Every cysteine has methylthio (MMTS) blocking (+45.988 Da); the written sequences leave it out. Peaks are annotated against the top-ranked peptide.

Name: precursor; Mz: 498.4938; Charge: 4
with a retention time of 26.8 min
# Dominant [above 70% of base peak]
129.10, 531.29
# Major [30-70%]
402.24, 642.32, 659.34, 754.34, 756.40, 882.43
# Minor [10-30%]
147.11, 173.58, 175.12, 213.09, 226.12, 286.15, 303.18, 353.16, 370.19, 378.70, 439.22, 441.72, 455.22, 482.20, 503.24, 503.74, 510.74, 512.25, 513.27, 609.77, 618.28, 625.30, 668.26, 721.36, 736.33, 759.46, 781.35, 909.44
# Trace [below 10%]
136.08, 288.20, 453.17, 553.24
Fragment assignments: 175.12: y1+; 213.09: int. PD; 226.12: int. PQ; 286.15: y2-NH3+; 303.18: y2+; 353.16: b3+; 370.19: y6-NH3++; 378.70: y6++; 402.24: y3+; 453.17: int. HEAD; 455.22: b8++; 482.20: b4+; 503.24: b9-H2O++; 503.74: b9-NH3++; 512.25: b9++; 513.27: y4-H2O+; 531.29: y4+; 553.24: b5+; 609.77: b11-NH3++; 618.28: b11++; 642.32: y5-NH3+; 659.34: y5+; 668.26: b6+; 756.40: y6+; 781.35: b7+; 909.44: b8+
Possible peptides:
* TNHEADLKNPDPQEVQR | 99%
Molecular formula: C82H131N27O31; Monoisotopic mass: 1989.9504 Da; Precursor mass error: -2.2 ppm; Explained intensity: 65%; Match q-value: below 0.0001; From protein: Exocrine gland-secreted peptide 1 (Esp1, Q3LHH8); Protein's organism: Mus musculus

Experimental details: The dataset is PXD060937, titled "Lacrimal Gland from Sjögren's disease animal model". The sample derives from Mus musculus. Lacrimal glands lysed in 8 M urea buffer, sonicated; 200 µg protein digested with trypsin/Lys-C on S-Trap; nanoLC (C18, 120 min gradient) on Orbitrap Fusion, DDA top-20 HCD, label-free quantitation. Recorded for this sample: material: lacrimal gland; strain: BALB/c; health: healthy control; time: 38 weeks of age; extract: urea lysate, S-Trap tryptic digest. The proteins had been digested by trypsin. Fragmentation by HCD; spectra measured on Orbitrap Fusion ETD.